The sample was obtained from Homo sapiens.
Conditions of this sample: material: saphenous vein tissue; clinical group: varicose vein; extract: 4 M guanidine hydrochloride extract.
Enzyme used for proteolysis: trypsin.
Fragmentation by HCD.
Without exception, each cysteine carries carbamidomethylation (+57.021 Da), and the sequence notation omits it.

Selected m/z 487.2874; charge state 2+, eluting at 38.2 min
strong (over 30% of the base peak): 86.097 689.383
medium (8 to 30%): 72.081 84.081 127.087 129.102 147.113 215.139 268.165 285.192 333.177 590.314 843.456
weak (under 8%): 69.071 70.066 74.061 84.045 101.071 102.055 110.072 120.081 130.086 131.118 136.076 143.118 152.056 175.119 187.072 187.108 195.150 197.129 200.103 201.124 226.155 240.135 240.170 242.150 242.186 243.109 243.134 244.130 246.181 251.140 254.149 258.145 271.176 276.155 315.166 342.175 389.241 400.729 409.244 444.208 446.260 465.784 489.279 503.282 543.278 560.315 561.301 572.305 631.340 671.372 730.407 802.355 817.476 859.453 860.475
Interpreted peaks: {"imm. V": 72.081, "imm. E-18": 84.045, "imm. K-17": 84.081, "imm. L/I": 86.097, "imm. E": 102.055, "a1": 129.102, "y1-17": 130.086, "y1": 147.113, "internal GE": 187.072, "internal VS": 187.108, "internal VSG": 244.130, "y2-18": 258.145, "b2-17": 268.165, "y2": 276.155, "b2": 285.192, "y3-18": 315.166, "y3": 333.177, "y8-17^2": 400.729, "y8^2": 409.244, "y4": 446.260, "y5": 503.282, "y6-18": 572.305, "y6": 590.314, "y7-18": 671.372, "y7": 689.383, "y8": 817.476}
Putative peptide: [Carbamyl]-IKVSGLGEK (prob. 0.99)
Mods: carbamylation on the N-terminus | Chemical formula: C42H76N12O14 | Explained intensity: 71% | Taxon: Homo sapiens | Precursor neutral mass: 972.560 Da | Residues the ladder does not order: none